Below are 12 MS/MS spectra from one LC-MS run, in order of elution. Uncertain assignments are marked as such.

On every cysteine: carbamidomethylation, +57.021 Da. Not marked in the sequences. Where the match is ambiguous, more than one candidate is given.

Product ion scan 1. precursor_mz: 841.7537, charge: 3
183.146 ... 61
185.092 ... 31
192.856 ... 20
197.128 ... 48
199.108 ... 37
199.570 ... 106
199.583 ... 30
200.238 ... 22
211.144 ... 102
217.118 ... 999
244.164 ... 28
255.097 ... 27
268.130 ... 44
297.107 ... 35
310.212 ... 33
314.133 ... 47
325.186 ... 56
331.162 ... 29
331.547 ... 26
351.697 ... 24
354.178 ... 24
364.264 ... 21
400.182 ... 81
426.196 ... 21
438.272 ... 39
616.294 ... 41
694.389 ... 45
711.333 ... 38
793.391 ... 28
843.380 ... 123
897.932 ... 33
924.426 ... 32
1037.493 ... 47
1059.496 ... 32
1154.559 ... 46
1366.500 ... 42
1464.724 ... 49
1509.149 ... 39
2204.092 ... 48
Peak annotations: 217.118 (y2 +PT) | 331.162 (y3 +N) | 616.294 (y6 +PST) | 1059.496 (y11) | 211.144 (b2 +IP) | 310.212 (b3 +V) | 438.272 (b5 +GA) | 694.389 (b7 +QQ) | 1037.493 (b10 +NND) | 199.108 (y2-H2O) | 314.133 (y3-NH3) | 185.092 (internal-PS) | 197.128 (internal-PV) | 325.186 (internal-PVGA) | 400.182 (internal-PSTN)
Best hit: IPVGAQQNNDGNKKPGSTTPSTNPT
Reliability: probable, 90%
Also possible: none found
Elemental formula: C104H171N33O40 | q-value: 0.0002 | Protein's organism: Schistosoma mansoni

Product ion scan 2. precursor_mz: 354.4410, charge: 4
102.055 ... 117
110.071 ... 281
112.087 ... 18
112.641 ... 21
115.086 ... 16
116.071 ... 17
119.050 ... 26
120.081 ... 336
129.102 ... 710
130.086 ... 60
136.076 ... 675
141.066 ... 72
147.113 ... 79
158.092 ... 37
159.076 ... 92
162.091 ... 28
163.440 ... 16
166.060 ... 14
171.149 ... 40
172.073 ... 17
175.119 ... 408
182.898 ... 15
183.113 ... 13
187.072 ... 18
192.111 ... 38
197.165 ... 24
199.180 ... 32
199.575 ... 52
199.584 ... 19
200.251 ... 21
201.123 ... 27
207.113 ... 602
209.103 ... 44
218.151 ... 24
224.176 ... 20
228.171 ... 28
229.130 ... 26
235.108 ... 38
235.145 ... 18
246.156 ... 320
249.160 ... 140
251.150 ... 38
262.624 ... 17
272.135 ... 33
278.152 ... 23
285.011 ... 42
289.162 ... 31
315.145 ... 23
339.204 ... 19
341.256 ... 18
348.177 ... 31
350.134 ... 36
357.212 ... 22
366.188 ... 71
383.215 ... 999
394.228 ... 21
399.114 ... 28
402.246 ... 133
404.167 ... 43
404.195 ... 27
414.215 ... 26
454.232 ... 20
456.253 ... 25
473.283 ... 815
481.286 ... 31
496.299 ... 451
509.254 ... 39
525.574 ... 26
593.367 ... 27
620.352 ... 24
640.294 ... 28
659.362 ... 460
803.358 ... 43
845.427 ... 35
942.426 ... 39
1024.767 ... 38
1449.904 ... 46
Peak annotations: 175.119 (y1 +R) | 246.156 (y2 +A) | 383.215 (y3 +H) | 192.111 (y3++) | 496.299 (y4 +I) | 659.362 (y5 +Y) | 845.427 (y7 +GE) | 228.171 (b2 +VK) | 341.256 (b3 +L) | 414.215 (b11+++) | 158.092 (y1-NH3) | 229.130 (y2-NH3) | 366.188 (y3-NH3) | 159.076 (internal-GE-CO) | 172.073 (internal-NG) | 187.072 (internal-GE) | 209.103 (internal-HA) | 251.150 (internal-IH) | 350.134 (internal-GEY) | 357.212 (internal-KLD) | 102.055 (immonium E) | 110.071 (immonium H) | 112.087 (immonium R-NH3) | 136.076 (immonium Y)
Best hit: VKLDNGEYIHAR
Reliability: secure, 99%
Also possible: none found
Elemental formula: C62H99N19O19 | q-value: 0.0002 | Protein's organism: Schistosoma mansoni

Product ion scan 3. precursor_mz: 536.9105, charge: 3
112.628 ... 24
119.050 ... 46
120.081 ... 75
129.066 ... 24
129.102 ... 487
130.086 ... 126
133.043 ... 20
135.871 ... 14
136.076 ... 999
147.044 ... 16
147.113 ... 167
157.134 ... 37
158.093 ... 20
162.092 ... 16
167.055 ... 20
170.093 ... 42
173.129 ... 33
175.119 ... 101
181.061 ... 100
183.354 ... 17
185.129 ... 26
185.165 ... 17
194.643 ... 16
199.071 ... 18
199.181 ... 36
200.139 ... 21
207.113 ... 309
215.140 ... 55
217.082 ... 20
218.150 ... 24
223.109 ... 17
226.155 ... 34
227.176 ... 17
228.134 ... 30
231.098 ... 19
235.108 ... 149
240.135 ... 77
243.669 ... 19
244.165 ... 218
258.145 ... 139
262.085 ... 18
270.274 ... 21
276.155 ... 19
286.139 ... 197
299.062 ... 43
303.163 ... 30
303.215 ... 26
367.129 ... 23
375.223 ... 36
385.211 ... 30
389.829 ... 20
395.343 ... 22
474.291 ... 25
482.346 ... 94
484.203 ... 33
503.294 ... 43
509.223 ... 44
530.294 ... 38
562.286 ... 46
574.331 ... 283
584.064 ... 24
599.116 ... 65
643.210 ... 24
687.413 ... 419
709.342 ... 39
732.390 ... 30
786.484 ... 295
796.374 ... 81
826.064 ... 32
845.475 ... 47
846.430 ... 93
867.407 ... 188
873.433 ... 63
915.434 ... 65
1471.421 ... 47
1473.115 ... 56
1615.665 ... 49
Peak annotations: 147.113 (y1 +K) | 218.150 (y2 +A) | 509.223 (y4 +CM) | 709.342 (y6 +SI) | 796.374 (y7 +S) | 867.407 (y8 +A) | 262.085 (b2 +NM(ox)) | 129.102 (y1-H2O) | 130.086 (y1-NH3) | 200.139 (y2-H2O) | 133.043 (immonium C(cam))
Best hit: NM(ox)TELHASSICMAK
Reliability: probable, 90%
Also possible: none found
Elemental formula: C64H109N19O23S3 | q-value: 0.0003 | Protein's organism: Schistosoma mansoni

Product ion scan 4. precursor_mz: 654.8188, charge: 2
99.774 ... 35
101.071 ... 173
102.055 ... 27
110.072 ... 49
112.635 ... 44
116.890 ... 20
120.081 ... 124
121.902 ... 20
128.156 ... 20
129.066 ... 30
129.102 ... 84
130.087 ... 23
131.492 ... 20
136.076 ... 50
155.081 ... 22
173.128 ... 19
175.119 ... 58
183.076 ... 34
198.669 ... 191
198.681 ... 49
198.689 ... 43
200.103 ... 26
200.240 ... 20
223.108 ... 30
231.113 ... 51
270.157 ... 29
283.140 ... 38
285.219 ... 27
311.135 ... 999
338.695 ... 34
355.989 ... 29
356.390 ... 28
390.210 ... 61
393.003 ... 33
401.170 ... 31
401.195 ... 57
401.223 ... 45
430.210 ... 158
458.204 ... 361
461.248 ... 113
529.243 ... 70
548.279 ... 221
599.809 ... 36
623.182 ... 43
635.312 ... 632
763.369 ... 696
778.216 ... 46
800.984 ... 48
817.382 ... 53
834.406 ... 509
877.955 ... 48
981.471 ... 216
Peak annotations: 175.119 (y1 +R) | 390.210 (y3 +TN) | 461.248 (y4 +A) | 548.279 (y5 +S) | 635.312 (y6 +S) | 763.369 (y7 +Q) | 834.406 (y8 +A) | 981.471 (y9 +F) | 200.103 (b2 +QA) | 817.382 (y8-NH3) | 183.076 (b2-NH3) | 311.135 (b3-NH3) | 458.204 (b4-NH3) | 529.243 (b5-NH3) | 101.071 (a1) | 120.081 (immonium F)
Best hit: QAQFAQSSATNR
Reliability: secure, 99%
Also possible: none found
Elemental formula: C53H85N19O20 | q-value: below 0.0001

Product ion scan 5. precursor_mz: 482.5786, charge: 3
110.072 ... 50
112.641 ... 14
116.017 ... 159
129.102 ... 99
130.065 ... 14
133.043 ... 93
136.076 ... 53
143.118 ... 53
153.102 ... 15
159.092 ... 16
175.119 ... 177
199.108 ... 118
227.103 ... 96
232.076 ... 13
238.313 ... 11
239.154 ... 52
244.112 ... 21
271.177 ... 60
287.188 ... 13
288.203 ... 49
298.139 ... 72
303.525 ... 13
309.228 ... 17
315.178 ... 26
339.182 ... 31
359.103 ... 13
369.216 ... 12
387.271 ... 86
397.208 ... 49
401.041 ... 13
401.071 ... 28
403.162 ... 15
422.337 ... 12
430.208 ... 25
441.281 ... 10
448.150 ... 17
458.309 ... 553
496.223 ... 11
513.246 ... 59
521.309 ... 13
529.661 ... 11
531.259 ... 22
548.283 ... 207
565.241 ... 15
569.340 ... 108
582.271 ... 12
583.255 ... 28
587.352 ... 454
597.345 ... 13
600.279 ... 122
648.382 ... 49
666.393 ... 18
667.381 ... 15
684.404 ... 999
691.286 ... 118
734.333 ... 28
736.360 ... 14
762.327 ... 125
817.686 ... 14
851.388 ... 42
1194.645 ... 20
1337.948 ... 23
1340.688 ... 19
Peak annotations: 175.119 (y1 +R) | 288.203 (y2 +L) | 387.271 (y3 +V) | 458.309 (y4 +A) | 587.352 (y5 +E) | 684.404 (y6 +P) | 315.178 (b2 +KW) | 430.208 (b3 +D) | 531.259 (b4 +T) | 691.286 (b5 +C) | 762.327 (b6 +A) | 271.177 (y2-NH3) | 441.281 (y4-NH3) | 569.340 (y5-H2O) | 666.393 (y6-H2O) | 667.381 (y6-NH3) | 369.216 (y7-H2O++) | 513.246 (b4-H2O) | 287.188 (a2) | 734.333 (a6) | 199.108 (internal-PE-CO) | 227.103 (internal-PE) | 232.076 (internal-CA) | 298.139 (internal-APE) | 397.208 (internal-PEAV) | 403.162 (internal-WDT) | 448.150 (internal-DTCA) | 133.043 (immonium C(cam)) | 159.092 (immonium W)
Best hit: KWDTCAPEAVLR
Reliability: secure, 99%
Also possible: none found
Elemental formula: C63H100N18O19S | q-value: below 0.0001 | Protein's organism: Schistosoma mansoni

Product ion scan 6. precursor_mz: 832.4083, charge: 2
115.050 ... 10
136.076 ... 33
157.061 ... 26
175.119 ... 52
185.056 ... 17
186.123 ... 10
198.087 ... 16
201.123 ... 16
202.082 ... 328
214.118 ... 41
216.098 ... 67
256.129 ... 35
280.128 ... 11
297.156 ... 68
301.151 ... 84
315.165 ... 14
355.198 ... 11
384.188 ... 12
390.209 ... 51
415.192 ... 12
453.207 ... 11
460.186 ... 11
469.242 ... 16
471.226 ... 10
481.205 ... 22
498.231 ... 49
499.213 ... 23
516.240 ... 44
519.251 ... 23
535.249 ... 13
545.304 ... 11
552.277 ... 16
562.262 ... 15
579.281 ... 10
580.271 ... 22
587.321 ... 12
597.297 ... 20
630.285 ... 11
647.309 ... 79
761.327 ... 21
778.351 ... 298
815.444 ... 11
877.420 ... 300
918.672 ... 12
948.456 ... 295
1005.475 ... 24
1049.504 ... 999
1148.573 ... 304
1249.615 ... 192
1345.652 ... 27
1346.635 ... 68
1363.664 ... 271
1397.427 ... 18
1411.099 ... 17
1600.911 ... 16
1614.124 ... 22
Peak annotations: 175.119 (y1 +R) | 390.209 (y3 +NT) | 519.251 (y4 +E) | 647.309 (y5 +Q) | 778.351 (y6 +M) | 877.420 (y7 +V) | 948.456 (y8 +A) | 1049.504 (y9 +T) | 1148.573 (y10 +V) | 1249.615 (y11 +T) | 1363.664 (y12 +N) | 202.082 (b2 +SN) | 301.151 (b3 +V) | 415.192 (b4 +N) | 516.240 (b5 +T) | 630.285 (y5-NH3) | 761.327 (y6-NH3) | 1345.652 (y12-H2O) | 1346.635 (y12-NH3) | 185.056 (b2-NH3) | 498.231 (b5-H2O) | 499.213 (b5-NH3) | 597.297 (b6-H2O) | 186.123 (internal-NV-CO) | 198.087 (internal-NT-H2O) | 201.123 (internal-TV) | 214.118 (internal-NV) | 216.098 (internal-NT) | 297.156 (internal-VNT-H2O) | 315.165 (internal-VNT)
Best hit: SNVNTVTAVMQENTR
Reliability: secure, 99%
Also possible: none found
Elemental formula: C66H114N22O26S | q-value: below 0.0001 | Protein's organism: Schistosoma mansoni

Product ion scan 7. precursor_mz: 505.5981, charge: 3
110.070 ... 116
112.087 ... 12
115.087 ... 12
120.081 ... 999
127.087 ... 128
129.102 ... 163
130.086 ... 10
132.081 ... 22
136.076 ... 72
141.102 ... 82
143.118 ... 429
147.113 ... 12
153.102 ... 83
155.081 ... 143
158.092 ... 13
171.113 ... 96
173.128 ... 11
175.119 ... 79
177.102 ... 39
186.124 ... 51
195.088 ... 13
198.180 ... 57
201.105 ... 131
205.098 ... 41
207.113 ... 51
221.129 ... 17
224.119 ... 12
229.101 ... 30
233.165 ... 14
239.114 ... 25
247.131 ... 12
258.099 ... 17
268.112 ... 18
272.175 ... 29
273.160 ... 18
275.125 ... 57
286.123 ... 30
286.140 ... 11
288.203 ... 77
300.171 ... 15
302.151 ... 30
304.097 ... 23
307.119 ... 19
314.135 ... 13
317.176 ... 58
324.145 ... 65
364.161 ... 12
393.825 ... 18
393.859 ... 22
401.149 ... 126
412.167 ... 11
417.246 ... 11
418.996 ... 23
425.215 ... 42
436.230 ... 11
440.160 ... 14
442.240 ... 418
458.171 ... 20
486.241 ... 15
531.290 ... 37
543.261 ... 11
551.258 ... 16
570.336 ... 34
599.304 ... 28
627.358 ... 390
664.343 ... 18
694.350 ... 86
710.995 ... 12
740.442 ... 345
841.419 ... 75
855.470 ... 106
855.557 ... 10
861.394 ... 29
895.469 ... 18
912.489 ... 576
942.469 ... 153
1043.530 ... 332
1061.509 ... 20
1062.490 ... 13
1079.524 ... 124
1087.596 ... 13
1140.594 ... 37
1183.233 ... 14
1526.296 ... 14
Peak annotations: 175.119 (y1 +R) | 272.175 (y2 +P) | 442.240 (y4 +P(ox)G) | 570.336 (y5 +K) | 627.358 (y6 +G) | 740.442 (y7 +I) | 855.470 (y8 +D) | 912.489 (y9 +G) | 1043.530 (y10 +M) | 1140.594 (y11 +P) | 599.304 (y12++ +G) | 171.113 (b2 +GL) | 158.092 (y1-NH3) | 425.215 (y4-NH3) | 895.469 (y9-NH3) | 153.102 (b2-H2O) | 300.171 (b3-H2O) | 143.118 (a2) | 127.087 (internal-GP-CO) | 155.081 (internal-GP) | 177.102 (internal-FG-CO) | 186.124 (internal-GK) | 201.105 (internal-PM-CO) | 205.098 (internal-FG) | 229.101 (internal-PM) | 286.123 (internal-GPM) | 286.140 (internal-GDI) | 302.151 (internal-FGP) | 304.097 (internal-MGD) | 401.149 (internal-PMGD) | 112.087 (immonium R-NH3) | 120.081 (immonium F)
Best hit: GLFGPMGDIGKP(ox)GPR
Reliability: probable, 95%
Also possible: none found
Elemental formula: C67H107N19O19S | Protein's organism: Schistosoma mansoni

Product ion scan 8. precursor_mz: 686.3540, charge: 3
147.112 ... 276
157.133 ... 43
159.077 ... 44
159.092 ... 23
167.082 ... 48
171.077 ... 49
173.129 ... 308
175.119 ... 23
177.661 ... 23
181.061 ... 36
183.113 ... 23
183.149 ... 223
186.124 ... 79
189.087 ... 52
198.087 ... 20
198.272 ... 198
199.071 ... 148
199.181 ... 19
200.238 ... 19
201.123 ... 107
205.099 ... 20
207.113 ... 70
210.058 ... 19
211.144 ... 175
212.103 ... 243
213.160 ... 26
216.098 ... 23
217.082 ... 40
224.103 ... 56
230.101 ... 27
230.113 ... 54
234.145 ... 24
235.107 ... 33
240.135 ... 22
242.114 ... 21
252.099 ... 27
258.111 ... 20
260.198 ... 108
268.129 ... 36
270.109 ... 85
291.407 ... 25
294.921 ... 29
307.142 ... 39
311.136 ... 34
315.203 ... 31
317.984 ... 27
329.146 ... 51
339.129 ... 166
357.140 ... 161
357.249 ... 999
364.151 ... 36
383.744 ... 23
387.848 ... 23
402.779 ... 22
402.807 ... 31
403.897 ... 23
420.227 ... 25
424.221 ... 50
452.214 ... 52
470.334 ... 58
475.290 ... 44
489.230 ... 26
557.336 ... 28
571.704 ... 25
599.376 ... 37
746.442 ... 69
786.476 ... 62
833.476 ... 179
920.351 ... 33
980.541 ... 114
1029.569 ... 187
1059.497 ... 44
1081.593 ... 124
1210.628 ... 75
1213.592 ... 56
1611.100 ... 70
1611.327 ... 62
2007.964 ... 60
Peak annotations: 147.112 (y1 +K) | 260.198 (y2 +L) | 357.249 (y3 +P) | 470.334 (y4 +I) | 599.376 (y5 +E) | 746.442 (y6 +F) | 833.476 (y7 +S) | 980.541 (y8 +F) | 1081.593 (y9 +T) | 1210.628 (y10 +E) | 217.082 (b2 +ES) | 199.071 (b2-H2O) | 270.109 (b3-H2O) | 357.140 (b4-H2O) | 1059.497 (b11-H2O) | 189.087 (a2) | 159.077 (internal-SA) | 173.129 (internal-SL-CO) | 183.113 (internal-SL-H2O) | 183.149 (internal-IP-CO) | 186.124 (internal-GK) | 201.123 (internal-SL) | 207.113 (internal-FS-CO) | 211.144 (internal-IP) | 235.107 (internal-FS) | 364.151 (internal-SFE)
Best hit: ESASLSSGKETFSFEIPLK
Reliability: secure, 99%
Also possible: none found
Elemental formula: C92H145N21O32 | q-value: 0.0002 | Protein's organism: Schistosoma mansoni

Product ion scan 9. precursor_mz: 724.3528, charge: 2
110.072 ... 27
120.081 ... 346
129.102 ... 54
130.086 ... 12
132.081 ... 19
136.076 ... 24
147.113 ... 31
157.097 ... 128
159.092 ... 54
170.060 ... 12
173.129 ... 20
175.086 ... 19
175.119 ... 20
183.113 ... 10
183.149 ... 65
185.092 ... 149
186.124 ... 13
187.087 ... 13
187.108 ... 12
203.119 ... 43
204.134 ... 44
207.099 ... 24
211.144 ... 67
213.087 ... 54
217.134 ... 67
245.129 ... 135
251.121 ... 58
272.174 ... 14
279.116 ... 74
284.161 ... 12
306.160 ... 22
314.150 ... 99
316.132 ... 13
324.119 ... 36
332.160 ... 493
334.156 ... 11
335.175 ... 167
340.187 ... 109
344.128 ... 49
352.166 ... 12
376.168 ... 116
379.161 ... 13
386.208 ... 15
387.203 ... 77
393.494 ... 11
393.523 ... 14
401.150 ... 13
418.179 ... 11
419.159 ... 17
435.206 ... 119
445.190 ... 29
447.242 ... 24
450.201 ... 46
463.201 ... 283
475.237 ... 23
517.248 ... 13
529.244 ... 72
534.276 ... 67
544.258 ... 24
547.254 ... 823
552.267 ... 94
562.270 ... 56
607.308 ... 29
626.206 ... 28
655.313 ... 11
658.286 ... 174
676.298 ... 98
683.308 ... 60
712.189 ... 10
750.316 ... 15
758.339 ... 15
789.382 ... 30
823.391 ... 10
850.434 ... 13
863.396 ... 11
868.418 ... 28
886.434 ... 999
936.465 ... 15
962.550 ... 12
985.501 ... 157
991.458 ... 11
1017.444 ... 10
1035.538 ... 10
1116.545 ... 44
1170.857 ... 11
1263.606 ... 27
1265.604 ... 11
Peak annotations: 147.113 (y1 +K) | 204.134 (y2 +G) | 335.175 (y3 +M) | 450.201 (y4 +D) | 547.254 (y5 +P) | 676.298 (y6 +E) | 789.382 (y7 +I) | 886.434 (y8 +P) | 985.501 (y9 +V) | 1116.545 (y10 +M) | 1263.606 (y11 +F) | 185.092 (b2 +SP) | 332.160 (b3 +F) | 463.201 (b4 +M) | 562.270 (b5 +V) | 129.102 (y1-H2O) | 130.086 (y1-NH3) | 186.124 (y2-H2O) | 187.108 (y2-NH3) | 529.244 (y5-H2O) | 658.286 (y6-H2O) | 868.418 (y8-H2O) | 435.206 (y8-NH3++) | 314.150 (b3-H2O) | 445.190 (b4-H2O) | 544.258 (b5-H2O) | 157.097 (a2) | 534.276 (a5) | 183.149 (internal-PI-CO) | 211.144 (internal-PI) | 213.087 (internal-PD) | 217.134 (internal-PF-CO) | 245.129 (internal-PF) | 251.121 (internal-FM-CO) | 279.116 (internal-FM) | 340.187 (internal-PIE) | 344.128 (internal-PDM) | 376.168 (internal-PFM) | 401.150 (internal-PDMG) | 475.237 (internal-PFMV) | 552.267 (internal-PIEPD) | 683.308 (internal-PIEPDM) | 120.081 (immonium F)
Best hit: SPFMVPIEPDMGK
Reliability: secure, 99%
Also possible: none found
Elemental formula: C65H102N14O19S2 | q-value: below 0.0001

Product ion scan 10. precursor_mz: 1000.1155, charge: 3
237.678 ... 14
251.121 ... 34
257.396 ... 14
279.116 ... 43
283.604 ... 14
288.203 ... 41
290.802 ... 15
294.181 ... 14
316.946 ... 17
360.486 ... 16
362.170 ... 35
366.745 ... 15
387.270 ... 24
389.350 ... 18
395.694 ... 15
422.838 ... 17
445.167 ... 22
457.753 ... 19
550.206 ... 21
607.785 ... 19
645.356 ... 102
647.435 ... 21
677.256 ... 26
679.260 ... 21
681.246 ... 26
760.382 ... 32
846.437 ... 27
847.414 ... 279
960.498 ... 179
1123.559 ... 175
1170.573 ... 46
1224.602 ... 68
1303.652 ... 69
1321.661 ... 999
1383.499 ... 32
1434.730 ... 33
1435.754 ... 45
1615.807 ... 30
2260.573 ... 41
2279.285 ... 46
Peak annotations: 288.203 (y2 +IR) | 387.270 (y3 +V) | 645.356 (y5 +EE) | 760.382 (y6 +D) | 847.414 (y7 +S) | 960.498 (y8 +L) | 1123.559 (y9 +Y) | 1224.602 (y10 +T) | 1321.661 (y11 +P) | 279.116 (b2 +FM) | 1303.652 (y11-H2O) | 679.260 (b6-NH3) | 1383.499 (b12-H2O) | 251.121 (a2) | 362.170 (internal-PTY) | 445.167 (internal-TDNN)
Best hit: FMGQMTTDNNCTYLPTYLSDEEVIR
Reliability: probable, 90%
Also possible: none found
Elemental formula: C128H196N32O45S3 | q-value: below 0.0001

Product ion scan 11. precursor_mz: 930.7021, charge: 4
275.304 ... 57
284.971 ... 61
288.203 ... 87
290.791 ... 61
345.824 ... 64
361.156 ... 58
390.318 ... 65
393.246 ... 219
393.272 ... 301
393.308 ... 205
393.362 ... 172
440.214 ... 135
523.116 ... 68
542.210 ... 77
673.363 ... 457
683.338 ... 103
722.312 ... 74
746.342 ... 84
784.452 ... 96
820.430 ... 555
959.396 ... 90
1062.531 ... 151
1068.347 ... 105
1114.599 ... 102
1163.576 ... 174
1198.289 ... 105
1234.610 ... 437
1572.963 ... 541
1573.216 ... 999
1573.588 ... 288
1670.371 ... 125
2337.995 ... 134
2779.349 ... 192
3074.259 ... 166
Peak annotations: 288.203 (y2 +LR) | 673.363 (y6) | 820.430 (y7 +F) | 1062.531 (y9 +NQ) | 1163.576 (y10 +T) | 1234.610 (y11 +A) | 361.156 (internal-CSL) | 440.214 (internal-PNID)
Best hit: ANVCSLILDTPVPNIDSGVCSCIATNQFGQAELR
Reliability: uncertain, 60%
Also possible: none found

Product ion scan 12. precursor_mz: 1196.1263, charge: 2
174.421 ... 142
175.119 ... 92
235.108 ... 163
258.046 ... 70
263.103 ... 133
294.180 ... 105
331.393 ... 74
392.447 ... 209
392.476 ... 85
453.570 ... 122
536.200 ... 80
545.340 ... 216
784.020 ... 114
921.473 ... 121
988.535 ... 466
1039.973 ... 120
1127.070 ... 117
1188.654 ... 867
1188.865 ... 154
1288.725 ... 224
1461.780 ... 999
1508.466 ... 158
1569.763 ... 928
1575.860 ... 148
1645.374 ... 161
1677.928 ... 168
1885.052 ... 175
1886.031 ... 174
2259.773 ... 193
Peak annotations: 175.119 (y1 +R) | 545.340 (y5) | 988.535 (y10) | 1188.654 (y12 +SL) | 1461.780 (y15 +SSV) | 1886.031 (y19) | 263.103 (b2 +DF) | 235.108 (a2)
Best hit: DFDQPLTISSVSLGSLADISGLR
Reliability: probable, 90%
Also possible: none found
Elemental formula: C104H171N27O37 | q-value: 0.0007 | Protein's organism: Schistosoma mansoni

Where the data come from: Sample source (organism): Schistosoma mansoni. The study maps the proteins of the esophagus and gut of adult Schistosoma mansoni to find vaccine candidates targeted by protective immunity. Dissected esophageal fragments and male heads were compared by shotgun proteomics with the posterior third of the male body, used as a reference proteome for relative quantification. Sample details: material: esophageal fragment; time: adult, 45 days after mouse infection. Peptides were produced with trypsin as the protease.